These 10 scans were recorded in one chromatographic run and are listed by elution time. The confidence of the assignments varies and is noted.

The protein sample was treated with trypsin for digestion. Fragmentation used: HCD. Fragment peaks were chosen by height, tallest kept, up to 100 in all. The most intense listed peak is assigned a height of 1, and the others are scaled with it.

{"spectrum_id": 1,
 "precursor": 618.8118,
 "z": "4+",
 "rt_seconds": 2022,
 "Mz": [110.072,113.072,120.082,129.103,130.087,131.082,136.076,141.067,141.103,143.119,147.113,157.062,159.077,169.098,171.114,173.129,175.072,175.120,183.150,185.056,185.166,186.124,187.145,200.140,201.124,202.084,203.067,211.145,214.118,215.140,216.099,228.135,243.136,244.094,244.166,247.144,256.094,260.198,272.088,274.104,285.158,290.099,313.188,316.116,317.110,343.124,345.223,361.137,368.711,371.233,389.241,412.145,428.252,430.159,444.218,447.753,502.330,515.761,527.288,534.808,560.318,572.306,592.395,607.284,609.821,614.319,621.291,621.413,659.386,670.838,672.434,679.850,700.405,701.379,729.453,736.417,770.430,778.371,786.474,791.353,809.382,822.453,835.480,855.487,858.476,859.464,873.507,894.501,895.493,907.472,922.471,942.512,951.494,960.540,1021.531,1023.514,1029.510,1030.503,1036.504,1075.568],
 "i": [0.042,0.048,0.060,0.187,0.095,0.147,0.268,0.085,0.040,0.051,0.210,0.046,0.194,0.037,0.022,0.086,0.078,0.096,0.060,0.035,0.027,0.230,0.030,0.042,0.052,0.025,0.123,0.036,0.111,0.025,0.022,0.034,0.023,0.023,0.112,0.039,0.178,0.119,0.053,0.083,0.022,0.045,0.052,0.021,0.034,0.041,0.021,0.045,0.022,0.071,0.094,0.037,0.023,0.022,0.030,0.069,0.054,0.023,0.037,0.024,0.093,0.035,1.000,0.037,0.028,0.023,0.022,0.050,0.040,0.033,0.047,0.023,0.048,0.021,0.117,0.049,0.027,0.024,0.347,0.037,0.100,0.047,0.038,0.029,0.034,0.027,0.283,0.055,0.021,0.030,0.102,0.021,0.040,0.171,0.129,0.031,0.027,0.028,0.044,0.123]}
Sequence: APTGTGTHHAVLQSYEYVSQGLR - fairly high
Ions assigned:
ion	m/z
immonium Y	136.076
y(1)+	175.120
y(5)+	560.318
y(7)+	822.453
immonium H	110.072
y(8)+	951.494
a(2)+	141.103
y(6)+	659.386
b(2)+	169.098
b(12)++	572.306
b(14)-H2O++	670.838
b(11)+	1030.503
precursor-H2O++++	614.319
b(11)++	515.761
b(14)++	679.850
y(3)+	345.223

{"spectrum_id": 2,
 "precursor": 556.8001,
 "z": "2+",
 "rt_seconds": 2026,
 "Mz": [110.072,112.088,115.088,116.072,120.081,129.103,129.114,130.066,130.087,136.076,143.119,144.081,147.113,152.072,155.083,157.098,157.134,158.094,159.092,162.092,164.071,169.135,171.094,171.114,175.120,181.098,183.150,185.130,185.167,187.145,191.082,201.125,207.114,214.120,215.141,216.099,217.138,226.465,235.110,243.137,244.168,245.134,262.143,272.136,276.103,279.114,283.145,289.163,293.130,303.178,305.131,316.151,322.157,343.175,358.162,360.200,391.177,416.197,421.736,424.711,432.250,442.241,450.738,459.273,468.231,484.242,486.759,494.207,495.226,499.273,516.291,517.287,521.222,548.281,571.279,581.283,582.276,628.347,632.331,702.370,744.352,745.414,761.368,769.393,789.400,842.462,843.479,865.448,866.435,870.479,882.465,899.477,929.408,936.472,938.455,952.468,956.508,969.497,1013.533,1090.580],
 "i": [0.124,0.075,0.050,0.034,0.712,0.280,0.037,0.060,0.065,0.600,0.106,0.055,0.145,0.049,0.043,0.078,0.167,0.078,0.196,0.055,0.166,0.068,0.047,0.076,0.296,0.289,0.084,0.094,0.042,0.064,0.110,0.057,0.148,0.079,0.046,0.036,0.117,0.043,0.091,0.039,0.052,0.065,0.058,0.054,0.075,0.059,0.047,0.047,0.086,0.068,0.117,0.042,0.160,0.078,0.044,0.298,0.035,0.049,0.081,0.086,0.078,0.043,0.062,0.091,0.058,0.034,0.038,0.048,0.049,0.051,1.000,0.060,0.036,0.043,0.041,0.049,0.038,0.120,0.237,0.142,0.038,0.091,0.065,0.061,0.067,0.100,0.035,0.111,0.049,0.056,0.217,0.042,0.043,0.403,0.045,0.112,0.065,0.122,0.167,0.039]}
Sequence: VGGGPLGE[Methyl]GLDK - fairly high
Ions assigned:
ion	m/z
a(2)+	129.103
y(6)+	632.331
y(9)-NH3+	882.465
y(11)+	1013.533
y(1)+	147.113
y(8)+	842.462
y(7)+	745.414
y(8)++	421.736
b(3)+	214.120
y(4)+	432.250
b(2)+	157.098
y(10)+	956.508
y(1)-NH3+	130.087
y(2)+	262.143
y(9)+	899.477

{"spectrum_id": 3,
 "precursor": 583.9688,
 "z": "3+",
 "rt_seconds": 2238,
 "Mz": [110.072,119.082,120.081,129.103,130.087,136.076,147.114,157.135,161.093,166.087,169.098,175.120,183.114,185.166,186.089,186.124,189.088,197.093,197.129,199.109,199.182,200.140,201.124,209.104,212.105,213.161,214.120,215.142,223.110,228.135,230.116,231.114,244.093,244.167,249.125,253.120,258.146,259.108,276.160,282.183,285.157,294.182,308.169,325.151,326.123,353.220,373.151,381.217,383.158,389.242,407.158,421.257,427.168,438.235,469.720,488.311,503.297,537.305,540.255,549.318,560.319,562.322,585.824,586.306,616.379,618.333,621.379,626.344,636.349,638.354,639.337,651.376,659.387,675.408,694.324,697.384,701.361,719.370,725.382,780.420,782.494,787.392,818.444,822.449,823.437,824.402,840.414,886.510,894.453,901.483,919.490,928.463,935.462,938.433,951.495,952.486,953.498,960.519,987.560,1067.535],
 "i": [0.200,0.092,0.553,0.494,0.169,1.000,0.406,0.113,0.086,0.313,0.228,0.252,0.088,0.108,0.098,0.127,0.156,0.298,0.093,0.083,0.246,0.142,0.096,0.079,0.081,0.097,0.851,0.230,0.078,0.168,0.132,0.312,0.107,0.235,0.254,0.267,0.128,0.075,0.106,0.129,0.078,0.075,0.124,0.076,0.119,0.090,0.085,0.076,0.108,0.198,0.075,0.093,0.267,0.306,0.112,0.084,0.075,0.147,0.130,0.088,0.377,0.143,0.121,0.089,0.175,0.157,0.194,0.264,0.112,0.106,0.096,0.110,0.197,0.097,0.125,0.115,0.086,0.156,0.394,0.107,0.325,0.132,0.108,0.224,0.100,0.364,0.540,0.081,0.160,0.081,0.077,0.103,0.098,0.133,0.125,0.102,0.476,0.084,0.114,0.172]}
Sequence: HAVLQSYEYVSQGLR - high
Ions assigned:
ion	m/z
immonium Y	136.076
y(5)+	560.319
y(1)+	175.120
y(7)+	822.449
immonium H	110.072
y(6)+	659.387
b(6)-H2O+	618.333
y(8)+	951.495
b(6)+	636.349
b(8)+	928.463
b(4)+	421.257
b(5)+	549.318
b(2)+	209.104

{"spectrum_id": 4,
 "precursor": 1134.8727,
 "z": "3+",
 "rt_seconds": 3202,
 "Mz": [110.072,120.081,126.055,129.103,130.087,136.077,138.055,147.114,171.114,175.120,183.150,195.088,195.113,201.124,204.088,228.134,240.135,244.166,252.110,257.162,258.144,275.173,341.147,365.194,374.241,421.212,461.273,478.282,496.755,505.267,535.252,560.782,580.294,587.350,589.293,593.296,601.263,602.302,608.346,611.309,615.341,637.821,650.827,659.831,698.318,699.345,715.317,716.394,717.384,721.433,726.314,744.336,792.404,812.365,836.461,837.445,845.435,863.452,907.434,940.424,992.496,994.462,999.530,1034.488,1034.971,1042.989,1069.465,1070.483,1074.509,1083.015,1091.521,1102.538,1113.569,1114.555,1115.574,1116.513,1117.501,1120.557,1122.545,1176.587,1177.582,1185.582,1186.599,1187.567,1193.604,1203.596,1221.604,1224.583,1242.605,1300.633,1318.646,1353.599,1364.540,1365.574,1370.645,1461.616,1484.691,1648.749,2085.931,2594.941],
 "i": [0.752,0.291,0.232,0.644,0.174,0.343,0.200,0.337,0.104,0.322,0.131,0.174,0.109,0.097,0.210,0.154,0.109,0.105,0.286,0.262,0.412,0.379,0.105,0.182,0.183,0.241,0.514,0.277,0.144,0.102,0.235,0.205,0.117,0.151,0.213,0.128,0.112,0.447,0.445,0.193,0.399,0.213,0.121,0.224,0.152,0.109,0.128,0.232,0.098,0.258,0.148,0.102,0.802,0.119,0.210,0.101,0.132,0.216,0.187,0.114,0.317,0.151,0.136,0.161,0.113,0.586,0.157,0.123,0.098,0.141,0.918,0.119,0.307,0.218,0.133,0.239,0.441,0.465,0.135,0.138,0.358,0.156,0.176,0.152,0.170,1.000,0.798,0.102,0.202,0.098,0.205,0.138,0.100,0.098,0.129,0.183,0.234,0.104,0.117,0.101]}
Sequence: HNLLHTFEQTPPPENYNQENYDIFSVQK - medium
Ions assigned:
ion	m/z
b(10)-H2O+	1203.596
y(18)++	1091.521
b(10)+	1221.604
immonium H	110.072
y(1)-H2O+	129.103
y(17)++	1042.989
y(4)+	461.273
b(9)+	1120.557
b(10)-H2O++	602.302
y(5)+	608.346
y(2)-NH3+	258.144
b(5)+	615.341
y(2)+	275.173
immonium Y	136.077
y(1)+	147.114
b(8)+	992.496
y(9)+	1113.569
immonium F	120.081
b(2)+	252.110
b(4)+	478.282
y(2)-H2O+	257.162
y(6)+	721.433
int PPPE	421.212
int PPPEN	535.252
y(12)+	1484.691
b(6)+	716.394
b(11)++	659.831
b(7)+	863.452
y(7)+	836.461
b(11)+	1318.646
b(9)++	560.782
y(10)+	1242.605
b(10)++	611.309
y(3)+	374.241
b(3)+	365.194
y(1)-NH3+	130.087
a(10)+	1193.604
y(17)-NH3++	1034.488
int NL	228.134
int PPPENY	698.318
y(16)++	994.462
b(8)++	496.755
y(18)-NH3++	1083.015
y(8)+	999.530
b(7)-H2O+	845.435
y(11)+	1370.645
b(11)-H2O++	650.827
b(9)-H2O+	1102.538
int PPENY	601.263
int PP	195.113
int PEN	341.147
y(10)-H2O+	1224.583
b(11)-H2O+	1300.633

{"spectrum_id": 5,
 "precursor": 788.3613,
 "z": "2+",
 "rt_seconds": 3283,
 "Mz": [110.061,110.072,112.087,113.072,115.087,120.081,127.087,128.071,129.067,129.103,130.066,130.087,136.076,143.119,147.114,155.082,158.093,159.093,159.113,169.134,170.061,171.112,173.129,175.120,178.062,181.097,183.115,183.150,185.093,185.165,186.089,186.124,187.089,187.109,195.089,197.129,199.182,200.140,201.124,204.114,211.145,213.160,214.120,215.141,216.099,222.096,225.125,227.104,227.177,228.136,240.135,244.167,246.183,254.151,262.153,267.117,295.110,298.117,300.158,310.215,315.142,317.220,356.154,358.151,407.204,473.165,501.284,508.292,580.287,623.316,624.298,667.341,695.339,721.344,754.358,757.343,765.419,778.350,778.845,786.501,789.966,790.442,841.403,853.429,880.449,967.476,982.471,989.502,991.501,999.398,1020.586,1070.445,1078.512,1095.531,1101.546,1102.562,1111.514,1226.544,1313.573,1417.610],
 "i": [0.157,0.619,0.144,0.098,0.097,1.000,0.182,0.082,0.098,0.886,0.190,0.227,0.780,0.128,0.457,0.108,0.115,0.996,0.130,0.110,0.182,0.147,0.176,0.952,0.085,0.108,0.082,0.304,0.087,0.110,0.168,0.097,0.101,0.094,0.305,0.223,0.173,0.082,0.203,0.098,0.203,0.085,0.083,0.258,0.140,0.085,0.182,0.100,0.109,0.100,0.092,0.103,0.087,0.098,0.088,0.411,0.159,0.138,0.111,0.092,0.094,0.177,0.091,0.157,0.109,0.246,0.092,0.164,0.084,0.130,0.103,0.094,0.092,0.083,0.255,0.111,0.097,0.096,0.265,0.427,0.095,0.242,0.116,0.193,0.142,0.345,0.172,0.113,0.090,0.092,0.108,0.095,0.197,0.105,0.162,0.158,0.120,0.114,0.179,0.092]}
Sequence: MYWQSN[Deamidated]GDYLAVK - fairly high
Ions assigned:
ion	m/z
immonium W	159.093
y(1)-H2O+	129.103
immonium Y	136.076
y(1)+	147.114
a(2)+	267.117
y(9)+	967.476
y(1)-NH3+	130.087
y(10)-NH3+	1078.512
y(3)+	317.220
b(2)+	295.110
y(8)+	880.449
y(10)+	1095.531
y(7)+	765.419
y(2)+	246.183

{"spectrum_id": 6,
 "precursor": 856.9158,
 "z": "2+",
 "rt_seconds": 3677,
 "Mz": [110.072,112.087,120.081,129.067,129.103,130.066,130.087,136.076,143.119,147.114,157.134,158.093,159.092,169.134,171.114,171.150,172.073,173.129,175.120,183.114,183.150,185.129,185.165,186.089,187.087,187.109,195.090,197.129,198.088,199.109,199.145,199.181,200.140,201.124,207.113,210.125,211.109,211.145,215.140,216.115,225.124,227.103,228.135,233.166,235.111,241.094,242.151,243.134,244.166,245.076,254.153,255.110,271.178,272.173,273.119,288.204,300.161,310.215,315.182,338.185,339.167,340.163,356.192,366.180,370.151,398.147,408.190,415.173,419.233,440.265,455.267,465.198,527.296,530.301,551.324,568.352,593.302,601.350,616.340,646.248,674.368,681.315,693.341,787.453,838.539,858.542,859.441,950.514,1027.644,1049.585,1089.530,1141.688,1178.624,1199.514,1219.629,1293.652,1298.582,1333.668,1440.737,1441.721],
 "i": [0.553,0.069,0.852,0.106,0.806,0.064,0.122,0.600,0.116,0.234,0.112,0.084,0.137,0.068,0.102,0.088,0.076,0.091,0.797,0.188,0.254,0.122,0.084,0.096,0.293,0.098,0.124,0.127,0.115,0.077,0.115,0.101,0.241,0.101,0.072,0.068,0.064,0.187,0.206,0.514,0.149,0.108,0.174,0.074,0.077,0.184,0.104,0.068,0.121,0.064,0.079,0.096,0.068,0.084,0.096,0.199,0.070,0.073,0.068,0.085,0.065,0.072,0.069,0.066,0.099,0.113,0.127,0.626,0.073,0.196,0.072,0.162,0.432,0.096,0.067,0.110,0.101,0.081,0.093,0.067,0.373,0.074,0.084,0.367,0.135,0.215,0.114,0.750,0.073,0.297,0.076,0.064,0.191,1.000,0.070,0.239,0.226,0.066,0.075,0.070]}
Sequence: AGGSFDEVYLFSPRPA - high
Ions assigned:
ion	m/z
immonium F	120.081
y(8)+	950.514
immonium Y	136.076
y(5)+	527.296
y(6)+	674.368
y(7)+	787.453
y(9)+	1049.585
y(11)+	1293.652
y(4)+	440.265
y(10)+	1178.624
b(2)+	129.067
y(2)+	187.109
b(3)+	186.089
b(4)+	273.119
b(4)-H2O+	255.110
a(3)+	158.093
y(12)+	1440.737
immonium R-NH3	112.087
b(7)-H2O+	646.248

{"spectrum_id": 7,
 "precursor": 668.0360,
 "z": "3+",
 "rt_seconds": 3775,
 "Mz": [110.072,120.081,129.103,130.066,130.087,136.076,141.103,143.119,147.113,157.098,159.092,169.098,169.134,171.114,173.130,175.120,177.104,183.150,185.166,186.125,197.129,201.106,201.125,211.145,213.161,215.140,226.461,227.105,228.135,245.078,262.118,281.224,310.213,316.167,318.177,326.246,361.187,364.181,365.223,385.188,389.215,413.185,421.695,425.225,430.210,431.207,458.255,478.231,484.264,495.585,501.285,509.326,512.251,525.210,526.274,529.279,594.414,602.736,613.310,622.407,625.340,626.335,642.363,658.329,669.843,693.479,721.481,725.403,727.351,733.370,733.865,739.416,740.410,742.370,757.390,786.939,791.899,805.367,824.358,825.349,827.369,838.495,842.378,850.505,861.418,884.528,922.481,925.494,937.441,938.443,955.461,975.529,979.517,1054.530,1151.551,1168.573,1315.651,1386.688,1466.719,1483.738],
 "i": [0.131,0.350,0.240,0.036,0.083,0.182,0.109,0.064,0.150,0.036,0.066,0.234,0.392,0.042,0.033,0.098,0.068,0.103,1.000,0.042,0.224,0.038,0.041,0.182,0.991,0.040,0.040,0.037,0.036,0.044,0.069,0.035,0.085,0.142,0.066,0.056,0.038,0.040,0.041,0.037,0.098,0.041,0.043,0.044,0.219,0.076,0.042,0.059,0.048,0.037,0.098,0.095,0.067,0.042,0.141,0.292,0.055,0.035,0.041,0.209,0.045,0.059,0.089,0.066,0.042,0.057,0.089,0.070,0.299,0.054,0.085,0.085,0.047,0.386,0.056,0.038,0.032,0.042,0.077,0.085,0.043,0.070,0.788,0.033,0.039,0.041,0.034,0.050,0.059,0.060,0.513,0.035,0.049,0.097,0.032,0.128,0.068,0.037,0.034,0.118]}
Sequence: R[Methyl]PAVALVSTNGPWITFMK - very low
Ions assigned:
ion	m/z
immonium F	120.081
y(1)-H2O+	129.103
b(6)+	622.407
y(1)+	147.113
y(4)+	526.274
b(5)+	509.326
b(7)+	721.481
y(1)-NH3+	130.087
immonium W	159.092
a(7)+	693.479
a(6)+	594.414
y(8)+	979.517
y(3)+	425.225
y(7)+	922.481

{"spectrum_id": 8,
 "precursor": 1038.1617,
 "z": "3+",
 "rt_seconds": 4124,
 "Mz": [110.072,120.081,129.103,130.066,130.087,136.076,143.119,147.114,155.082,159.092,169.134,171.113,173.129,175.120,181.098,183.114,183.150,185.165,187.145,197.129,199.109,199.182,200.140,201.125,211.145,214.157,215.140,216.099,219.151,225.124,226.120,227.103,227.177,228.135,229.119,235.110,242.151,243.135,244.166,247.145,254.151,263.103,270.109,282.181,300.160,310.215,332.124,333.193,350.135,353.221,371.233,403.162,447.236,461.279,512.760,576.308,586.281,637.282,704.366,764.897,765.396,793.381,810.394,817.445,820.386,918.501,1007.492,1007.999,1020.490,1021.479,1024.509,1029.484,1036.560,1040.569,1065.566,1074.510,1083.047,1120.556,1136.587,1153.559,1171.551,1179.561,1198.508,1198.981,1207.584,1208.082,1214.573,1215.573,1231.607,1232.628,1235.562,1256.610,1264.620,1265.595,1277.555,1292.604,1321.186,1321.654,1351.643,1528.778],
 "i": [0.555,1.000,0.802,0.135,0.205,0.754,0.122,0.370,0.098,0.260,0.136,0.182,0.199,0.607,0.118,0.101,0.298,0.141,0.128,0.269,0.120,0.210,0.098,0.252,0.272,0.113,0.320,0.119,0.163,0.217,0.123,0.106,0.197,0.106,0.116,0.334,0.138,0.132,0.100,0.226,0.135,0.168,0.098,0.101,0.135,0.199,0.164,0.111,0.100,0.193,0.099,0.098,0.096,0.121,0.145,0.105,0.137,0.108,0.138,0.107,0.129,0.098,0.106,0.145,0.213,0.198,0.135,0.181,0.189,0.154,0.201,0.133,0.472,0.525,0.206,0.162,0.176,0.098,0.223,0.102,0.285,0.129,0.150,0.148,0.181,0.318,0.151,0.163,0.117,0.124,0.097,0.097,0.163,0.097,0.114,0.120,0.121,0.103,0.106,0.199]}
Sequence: DFSANDPTVPHEFQGGYLAFTLQDSAGVK with an M+1 precursor - fairly high
Ions assigned:
ion	m/z
immonium F	120.081
y(1)-H2O+	129.103
immonium Y	136.076
immonium H	110.072
y(1)+	147.114
a(2)+	235.110
y(11)+	1136.587
y(10)+	1065.566
y(1)-NH3+	130.087
y(9)+	918.501
y(20)++	1083.047
b(2)+	263.103
b(3)-H2O+	332.124
y(20)-NH3++	1074.510
y(8)+	817.445
y(7)+	704.366
y(12)-NH3+	1232.628
y(5)+	461.279
int SAG	216.099
y(23)++	1231.607
int AGV	228.135
y(6)+	576.308
b(3)+	350.135
b(4)-H2O+	403.162

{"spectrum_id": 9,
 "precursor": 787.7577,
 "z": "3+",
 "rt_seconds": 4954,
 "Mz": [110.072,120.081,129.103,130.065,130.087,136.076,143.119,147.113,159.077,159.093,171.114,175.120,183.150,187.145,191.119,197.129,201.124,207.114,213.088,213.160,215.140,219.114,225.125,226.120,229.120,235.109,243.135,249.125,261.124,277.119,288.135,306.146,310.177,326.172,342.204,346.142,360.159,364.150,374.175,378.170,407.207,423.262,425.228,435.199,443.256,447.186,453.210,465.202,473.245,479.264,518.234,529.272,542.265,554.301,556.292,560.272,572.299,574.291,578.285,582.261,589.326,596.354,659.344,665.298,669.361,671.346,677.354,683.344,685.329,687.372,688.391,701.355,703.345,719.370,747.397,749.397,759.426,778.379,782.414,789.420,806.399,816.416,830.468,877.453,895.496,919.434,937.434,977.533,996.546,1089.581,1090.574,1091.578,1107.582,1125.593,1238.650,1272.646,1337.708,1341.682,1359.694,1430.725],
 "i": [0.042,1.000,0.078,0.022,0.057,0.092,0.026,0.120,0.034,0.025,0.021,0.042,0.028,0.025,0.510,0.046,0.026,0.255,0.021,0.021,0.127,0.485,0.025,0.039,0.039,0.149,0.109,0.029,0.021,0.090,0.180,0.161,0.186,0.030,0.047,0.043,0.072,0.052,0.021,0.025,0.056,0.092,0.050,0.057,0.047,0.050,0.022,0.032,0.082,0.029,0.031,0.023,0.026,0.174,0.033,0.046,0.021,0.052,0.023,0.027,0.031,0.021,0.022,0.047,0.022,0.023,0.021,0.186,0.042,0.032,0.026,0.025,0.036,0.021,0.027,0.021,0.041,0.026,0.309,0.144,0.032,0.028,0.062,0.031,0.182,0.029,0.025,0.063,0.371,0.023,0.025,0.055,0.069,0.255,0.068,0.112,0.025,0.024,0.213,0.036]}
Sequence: none found

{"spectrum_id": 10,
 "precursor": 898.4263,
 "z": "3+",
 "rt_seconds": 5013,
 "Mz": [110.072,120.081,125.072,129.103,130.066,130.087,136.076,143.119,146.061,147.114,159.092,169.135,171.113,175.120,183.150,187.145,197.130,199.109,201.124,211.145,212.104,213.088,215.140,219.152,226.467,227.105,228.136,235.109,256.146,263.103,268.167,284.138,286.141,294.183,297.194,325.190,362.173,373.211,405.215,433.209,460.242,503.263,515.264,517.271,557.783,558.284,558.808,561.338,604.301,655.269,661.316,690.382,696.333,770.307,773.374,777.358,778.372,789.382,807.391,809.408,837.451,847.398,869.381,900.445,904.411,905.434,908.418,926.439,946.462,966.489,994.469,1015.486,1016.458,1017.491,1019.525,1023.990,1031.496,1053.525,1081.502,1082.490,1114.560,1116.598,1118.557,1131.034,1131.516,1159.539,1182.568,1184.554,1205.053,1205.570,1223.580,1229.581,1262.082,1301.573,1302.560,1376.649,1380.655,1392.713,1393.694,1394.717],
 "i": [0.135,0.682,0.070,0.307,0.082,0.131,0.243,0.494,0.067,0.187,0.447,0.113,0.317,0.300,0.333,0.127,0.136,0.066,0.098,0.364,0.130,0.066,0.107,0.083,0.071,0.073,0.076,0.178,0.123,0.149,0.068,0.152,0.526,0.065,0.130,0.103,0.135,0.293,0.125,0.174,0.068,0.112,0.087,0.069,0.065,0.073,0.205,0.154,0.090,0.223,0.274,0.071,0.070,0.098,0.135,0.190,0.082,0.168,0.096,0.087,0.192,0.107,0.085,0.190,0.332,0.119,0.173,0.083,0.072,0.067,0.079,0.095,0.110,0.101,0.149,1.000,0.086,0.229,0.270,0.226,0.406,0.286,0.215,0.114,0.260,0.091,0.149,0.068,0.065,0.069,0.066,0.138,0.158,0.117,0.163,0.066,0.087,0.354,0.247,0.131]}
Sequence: AVDFVDPVYSADPLESEFESSVLR and a sodium ion in place of a proton (+21.982 Da), position not fixed by the fragments - fairly high
Ions assigned:
ion	m/z
y(18)++	1023.990
immonium F	120.081
b(3)+	286.141
a(2)+	143.119
y(12)+	1392.713
b(2)+	171.113
y(1)+	175.120
y(19)++	1081.502
immonium Y	136.076
y(9)+	1053.525
int PVYSAD[Cation:Na]	655.269
y(7)+	837.451
b(4)+	433.209
y(22)++	1262.082
y(5)+	561.338
y(10)+	1182.568
int VDF	362.173
a(4)+	405.215
b(12)+	1301.573
y(20)++	1131.034
y(18)-NH3++	1015.486
y(6)+	690.382
y(8)+	966.489
Likely co-fragmented peptide: LTGTDVGYPGGLWFDPLGWGSGSPEK (3+, m/z 898.43): y(1)+ 147.114, b(2)+ 215.140, b(4)+ 373.211, y(4)+ 460.242, y(6)+ 604.301, y(7)+ 661.316, b(8)+ 807.391, y(8)+ 847.398, y(11)+ 1114.560, y(12)+ 1229.581, y(13)+ 1376.649